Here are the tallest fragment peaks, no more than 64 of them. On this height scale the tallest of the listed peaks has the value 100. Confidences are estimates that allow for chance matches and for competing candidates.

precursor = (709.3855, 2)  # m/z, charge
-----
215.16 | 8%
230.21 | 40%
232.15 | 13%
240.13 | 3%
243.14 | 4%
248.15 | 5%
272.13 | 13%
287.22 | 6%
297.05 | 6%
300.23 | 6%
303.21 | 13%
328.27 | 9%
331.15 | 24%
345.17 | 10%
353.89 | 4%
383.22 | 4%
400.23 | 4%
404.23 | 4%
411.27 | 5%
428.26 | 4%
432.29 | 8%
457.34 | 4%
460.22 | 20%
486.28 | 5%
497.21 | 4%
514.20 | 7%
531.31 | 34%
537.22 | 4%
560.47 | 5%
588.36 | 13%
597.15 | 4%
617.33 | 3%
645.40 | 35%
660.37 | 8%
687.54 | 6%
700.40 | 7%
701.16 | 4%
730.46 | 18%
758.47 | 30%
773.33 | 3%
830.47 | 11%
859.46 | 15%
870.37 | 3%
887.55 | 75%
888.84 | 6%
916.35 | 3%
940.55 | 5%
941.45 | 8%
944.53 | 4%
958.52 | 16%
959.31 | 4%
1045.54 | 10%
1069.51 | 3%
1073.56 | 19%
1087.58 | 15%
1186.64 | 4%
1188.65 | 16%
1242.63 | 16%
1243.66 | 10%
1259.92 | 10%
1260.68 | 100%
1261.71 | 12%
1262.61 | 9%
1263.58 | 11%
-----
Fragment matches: 232.15 y2 | 345.17 y3 | 531.31 y4 | 660.37 y5 | 773.33 y6 | 830.47 y7 | 958.52 y8 | 1087.58 y9 | 331.15 b1 | 460.22 b2 | 588.36 b3 | 645.40 b4 | 758.47 b5 | 887.55 b6 | 1073.56 b7 | 1186.64 b8 | 215.16 y2-NH3 | 328.27 y3-NH3 | 514.20 y4-NH3 | 940.55 y8-H2O | 941.45 y8-NH3 | 1069.51 y9-H2O | 870.37 b6-NH3 | 303.21 a1 | 432.29 a2 | 560.47 a3 | 617.33 a4 | 730.46 a5 | 859.46 a6 | 1045.54 a7 | 700.40 p-H2O^2
Top candidate: (+229.16)-TEQGLEWIGR (prob. 0.99)
Mods: a TMT 6/10/11-plex tag on the N-terminus
Formula: C60[13C]4H101N16[15N]O19
Calculated monoisotopic mass: 1416.7564 Da
Precursor error: +0.0 ppm
Share of listed intensity explained: 57%
Bond coverage: 8 of 9
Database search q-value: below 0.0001
Observed mass: 1416.756 Da

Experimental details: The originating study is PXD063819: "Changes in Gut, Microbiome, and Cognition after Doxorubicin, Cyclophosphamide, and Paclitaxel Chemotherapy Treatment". The sample under study is from Mus musculus. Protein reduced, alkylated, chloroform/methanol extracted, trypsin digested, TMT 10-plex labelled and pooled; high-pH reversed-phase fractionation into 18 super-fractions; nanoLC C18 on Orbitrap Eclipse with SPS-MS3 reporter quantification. Digestion protease: trypsin. Measurements were performed with Orbitrap Eclipse as the instrument. MS2 resolution: low (0.5 m/z tolerance).